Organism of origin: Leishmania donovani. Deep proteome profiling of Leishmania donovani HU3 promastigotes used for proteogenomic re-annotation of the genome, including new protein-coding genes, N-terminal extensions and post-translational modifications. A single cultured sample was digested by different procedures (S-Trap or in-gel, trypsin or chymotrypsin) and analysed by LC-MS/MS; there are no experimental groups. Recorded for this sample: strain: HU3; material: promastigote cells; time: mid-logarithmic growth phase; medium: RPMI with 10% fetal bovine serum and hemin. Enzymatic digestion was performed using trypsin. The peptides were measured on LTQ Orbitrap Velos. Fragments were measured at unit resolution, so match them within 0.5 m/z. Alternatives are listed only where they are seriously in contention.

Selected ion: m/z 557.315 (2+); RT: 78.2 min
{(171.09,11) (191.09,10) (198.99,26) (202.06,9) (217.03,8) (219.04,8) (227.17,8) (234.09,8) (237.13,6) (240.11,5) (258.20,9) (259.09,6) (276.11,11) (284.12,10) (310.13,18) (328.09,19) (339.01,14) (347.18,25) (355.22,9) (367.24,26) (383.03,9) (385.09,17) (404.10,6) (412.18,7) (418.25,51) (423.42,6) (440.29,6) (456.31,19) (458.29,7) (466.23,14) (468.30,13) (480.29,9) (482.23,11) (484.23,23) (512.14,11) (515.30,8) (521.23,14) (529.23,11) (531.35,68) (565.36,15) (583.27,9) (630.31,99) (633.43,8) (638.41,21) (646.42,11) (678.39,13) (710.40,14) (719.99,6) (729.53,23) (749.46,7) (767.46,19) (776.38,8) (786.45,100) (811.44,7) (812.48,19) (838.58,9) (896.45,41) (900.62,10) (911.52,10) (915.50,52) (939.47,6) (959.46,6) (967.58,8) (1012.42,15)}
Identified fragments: y8 = 786.45; y6 = 630.31; y5 = 531.35; y9 = 915.50; y4 = 418.25; b2 = 198.99; b4-18 = 367.24; y3 = 347.18; y7 = 729.53; b5 = 484.23; b3 = 328.09; b8 = 767.46; b3-18 = 310.13; b4 = 385.09; b6-18 = 565.36; y10 = 1012.42; b5-18 = 466.23; b7-18 = 678.39; a2 = 171.09; y2 = 276.11; b6 = 583.27; b9 = 838.58; b10 = 967.58; b8-18 = 749.46; y9^2+ = 458.29; a10 = 939.47
Leading candidate: TPEGVVLAAEK
Assignment confidence: near certain, 99%
PTMs: none; Formula: C49H84N12O17; Calculated monoisotopic mass: 1112.6077 Da; Backbone bonds with an ion: 10 of 10; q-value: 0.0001